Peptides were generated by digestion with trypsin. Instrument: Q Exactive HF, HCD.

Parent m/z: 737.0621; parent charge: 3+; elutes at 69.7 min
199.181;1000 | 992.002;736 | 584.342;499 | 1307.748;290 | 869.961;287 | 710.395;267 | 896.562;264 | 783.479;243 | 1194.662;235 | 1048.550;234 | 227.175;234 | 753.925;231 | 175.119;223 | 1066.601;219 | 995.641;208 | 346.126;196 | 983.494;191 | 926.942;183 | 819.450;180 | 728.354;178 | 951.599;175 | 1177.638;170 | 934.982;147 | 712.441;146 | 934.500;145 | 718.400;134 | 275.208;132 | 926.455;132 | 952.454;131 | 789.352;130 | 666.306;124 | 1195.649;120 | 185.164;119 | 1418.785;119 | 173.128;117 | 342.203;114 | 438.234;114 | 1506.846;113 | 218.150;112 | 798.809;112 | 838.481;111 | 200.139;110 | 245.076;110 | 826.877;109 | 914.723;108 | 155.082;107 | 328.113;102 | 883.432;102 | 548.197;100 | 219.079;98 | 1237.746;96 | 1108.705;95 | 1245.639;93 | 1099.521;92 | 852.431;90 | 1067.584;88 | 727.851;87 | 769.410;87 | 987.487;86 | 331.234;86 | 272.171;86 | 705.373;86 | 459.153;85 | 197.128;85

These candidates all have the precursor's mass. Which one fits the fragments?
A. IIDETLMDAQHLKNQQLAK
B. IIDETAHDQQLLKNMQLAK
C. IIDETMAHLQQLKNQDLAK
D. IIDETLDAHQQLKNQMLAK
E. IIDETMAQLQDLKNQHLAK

Pick E, IIDETMAQLQDLKNQHLAK. The counts of b and y ions that match are 9 for A, 9 for B, 12 for C, 9 for D and 16 for E.

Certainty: firm
What each peak is:
| m/z | ion |
|---|---|
| 199.181 | a2 |
| 200.139 | y2-18 |
| 218.150 | y2 |
| 227.175 | b2 |
| 245.076 | internal DE |
| 328.113 | internal DET-18 |
| 331.234 | y3 |
| 342.203 | b3 |
| 346.126 | internal DET |
| 710.395 | y6 |
| 718.400 | y12^2 |
| 753.925 | y13^2 |
| 819.450 | y14^2 |
| 838.481 | y7 |
| 869.961 | y15^2 |
| 983.494 | y17-17^2 |
| 992.002 | y17^2 |
| 1048.550 | y18^2 |
| 1066.601 | y9 |
| 1177.638 | y10-17 |
| 1194.662 | y10 |
| 1307.748 | y11 |
| 1418.785 | y12-17 |
| 1506.846 | y13 |